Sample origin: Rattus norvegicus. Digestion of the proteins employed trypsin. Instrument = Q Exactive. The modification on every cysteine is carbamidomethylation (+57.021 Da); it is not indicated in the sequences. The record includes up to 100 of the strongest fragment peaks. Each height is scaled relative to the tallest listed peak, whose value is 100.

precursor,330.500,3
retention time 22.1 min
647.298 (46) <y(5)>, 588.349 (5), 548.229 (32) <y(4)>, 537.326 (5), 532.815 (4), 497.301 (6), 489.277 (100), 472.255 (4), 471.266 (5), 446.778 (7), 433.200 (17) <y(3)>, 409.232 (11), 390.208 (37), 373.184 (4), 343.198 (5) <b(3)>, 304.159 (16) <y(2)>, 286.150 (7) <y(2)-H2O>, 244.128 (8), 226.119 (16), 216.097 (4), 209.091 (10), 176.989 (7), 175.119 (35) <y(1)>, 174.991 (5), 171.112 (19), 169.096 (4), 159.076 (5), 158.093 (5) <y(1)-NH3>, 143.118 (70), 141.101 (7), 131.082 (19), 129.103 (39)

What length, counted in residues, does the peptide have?
Residues: 8.

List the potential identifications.
VDKVDEER
Confidence: 99%